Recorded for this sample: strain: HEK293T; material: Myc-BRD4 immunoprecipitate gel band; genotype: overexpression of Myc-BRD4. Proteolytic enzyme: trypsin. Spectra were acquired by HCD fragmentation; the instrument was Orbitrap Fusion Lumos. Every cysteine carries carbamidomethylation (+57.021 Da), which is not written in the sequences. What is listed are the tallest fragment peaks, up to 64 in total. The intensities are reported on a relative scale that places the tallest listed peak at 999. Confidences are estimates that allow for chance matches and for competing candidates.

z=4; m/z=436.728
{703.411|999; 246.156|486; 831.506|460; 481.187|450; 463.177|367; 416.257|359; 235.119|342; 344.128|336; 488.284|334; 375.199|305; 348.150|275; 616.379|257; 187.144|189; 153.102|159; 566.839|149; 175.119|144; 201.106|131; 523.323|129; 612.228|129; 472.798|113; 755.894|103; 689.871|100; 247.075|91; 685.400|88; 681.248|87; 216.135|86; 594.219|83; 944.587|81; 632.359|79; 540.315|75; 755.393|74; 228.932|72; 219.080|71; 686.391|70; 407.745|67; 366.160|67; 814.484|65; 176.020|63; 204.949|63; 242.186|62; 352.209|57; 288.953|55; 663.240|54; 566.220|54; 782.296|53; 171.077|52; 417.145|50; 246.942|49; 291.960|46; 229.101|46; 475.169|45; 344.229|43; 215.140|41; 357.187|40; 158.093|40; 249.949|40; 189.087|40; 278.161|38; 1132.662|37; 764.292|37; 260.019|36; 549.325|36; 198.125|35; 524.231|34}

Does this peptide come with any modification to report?
Modifications to report: none.

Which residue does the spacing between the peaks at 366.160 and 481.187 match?
The residue matching the gap of 115.027 is aspartate (D), residue mass 115.027.

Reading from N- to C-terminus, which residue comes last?
Arginine, R.

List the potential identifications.
HPMDMSTIKSKLEAR [99%]

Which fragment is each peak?
703.411: y6
246.156: y2
831.506: y7
481.187: b4
463.177: b4-H2O
416.257: y7++
235.119: b2
344.128: internal-PMD
488.284: y4
375.199: y3
348.150: b3-H2O
616.379: y5
187.144: internal-TI-CO
566.839: y10++
175.119: y1
201.106: internal-PM-CO
523.323: y9++
612.228: b5
472.798: y8++
755.894: y13++ M+1
689.871: y12++
247.075: internal-MD
685.400: y6-H2O
681.248: b6-H2O
216.135: internal-KS
594.219: b5-H2O
944.587: y8
632.359: y11++
755.393: y13++
219.080: internal-MS
407.745: y7-NH3++
366.160: b3
814.484: y7-NH3
242.186: internal-IK
352.209: y6++
782.296: b7-H2O
171.077: internal-ST-H2O
229.101: internal-PM
475.169: internal-PMDM
344.229: internal-KSK
215.140: internal-TI
357.187: y3-H2O
158.093: y1-NH3
189.087: internal-ST
1132.662: y10
198.125: internal-KS-H2O

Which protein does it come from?
Bromodomain-containing protein 4 (BRD4, O60885), residues 396 to 410.